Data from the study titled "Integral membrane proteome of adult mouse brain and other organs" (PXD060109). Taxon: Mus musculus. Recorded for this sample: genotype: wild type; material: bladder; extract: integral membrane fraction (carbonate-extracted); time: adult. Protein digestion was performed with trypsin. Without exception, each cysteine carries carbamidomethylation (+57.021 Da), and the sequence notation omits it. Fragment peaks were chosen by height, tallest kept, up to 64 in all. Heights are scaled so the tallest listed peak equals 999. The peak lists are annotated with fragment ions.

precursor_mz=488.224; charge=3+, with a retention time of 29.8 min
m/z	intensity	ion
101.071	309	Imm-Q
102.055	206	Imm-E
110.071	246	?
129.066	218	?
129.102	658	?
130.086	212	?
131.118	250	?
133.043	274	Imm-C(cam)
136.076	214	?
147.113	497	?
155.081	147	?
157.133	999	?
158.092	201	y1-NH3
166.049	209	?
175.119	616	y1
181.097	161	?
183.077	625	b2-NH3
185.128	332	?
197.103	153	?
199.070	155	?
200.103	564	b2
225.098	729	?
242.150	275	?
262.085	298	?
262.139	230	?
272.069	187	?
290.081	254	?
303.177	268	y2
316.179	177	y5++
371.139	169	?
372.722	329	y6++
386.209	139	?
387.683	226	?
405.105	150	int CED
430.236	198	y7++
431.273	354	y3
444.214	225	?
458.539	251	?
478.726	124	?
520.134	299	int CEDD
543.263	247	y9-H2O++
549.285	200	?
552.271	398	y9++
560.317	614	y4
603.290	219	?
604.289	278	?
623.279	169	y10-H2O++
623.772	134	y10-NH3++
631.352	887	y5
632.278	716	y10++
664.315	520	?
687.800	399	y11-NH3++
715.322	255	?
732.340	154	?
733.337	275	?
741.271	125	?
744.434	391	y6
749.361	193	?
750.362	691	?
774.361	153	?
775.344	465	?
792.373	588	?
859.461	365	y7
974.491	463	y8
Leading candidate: AQCEDDLAEKQR - 0.99
Explained intensity: 44%; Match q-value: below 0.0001; Taxon: Mus musculus; Precursor neutral mass: 1461.650 Da